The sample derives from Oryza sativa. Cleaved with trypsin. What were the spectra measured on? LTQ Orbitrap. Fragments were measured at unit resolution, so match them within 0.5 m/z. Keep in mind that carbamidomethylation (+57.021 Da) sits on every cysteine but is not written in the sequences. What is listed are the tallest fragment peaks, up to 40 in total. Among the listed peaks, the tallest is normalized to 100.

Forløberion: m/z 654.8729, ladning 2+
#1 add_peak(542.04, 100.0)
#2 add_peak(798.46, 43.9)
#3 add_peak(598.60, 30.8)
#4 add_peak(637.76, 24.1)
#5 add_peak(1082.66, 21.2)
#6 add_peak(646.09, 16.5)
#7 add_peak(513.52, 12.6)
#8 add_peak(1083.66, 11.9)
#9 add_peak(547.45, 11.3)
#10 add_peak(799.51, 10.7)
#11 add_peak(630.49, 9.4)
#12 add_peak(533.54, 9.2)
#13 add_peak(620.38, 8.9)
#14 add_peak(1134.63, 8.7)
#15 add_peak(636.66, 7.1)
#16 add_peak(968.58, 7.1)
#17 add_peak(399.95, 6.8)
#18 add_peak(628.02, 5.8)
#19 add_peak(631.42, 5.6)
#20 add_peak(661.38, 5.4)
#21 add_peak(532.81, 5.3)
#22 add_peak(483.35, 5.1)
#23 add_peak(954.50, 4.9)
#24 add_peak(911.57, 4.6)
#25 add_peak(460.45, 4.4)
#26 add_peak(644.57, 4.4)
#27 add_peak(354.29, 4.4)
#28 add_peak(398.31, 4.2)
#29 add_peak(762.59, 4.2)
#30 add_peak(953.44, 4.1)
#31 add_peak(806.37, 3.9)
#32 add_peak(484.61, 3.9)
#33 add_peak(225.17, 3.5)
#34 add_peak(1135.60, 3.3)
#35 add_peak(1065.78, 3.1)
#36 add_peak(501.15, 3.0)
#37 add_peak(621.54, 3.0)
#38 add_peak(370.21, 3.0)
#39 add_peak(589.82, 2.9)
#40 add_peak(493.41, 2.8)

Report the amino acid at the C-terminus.
It is arginine (R).

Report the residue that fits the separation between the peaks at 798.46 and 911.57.
Gap: 113.11 | Match: leucine or isoleucine (L/I) | Residue mass: 113.08

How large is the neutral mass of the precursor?
First m/z − 1.00728, then × 2: 1307.731 Da.

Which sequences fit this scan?
LLGGGLHNSSVVR, probability 0.99

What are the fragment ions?
a_5+ 370.21
b_5+ 398.31
y_7++ 399.95
y_4+ 460.45
a_6+ 483.35
b_6-H2O+ 493.41
y_10++ 513.52
y_11-H2O++ 532.81
y_11++ 542.04
y_5+ 547.45
y_12++ 598.60
a_7+ 620.38
b_7-H2O+ 630.49
precursor-H2O++ 646.09
y_6+ 661.38
b_8+ 762.59
y_7+ 798.46
y_7+ iso1 799.51
y_8+ 911.57
y_9+ 968.58
y_11+ 1082.66
y_11+ iso1 1083.66
b_12+ 1134.63
b_12+ iso1 1135.60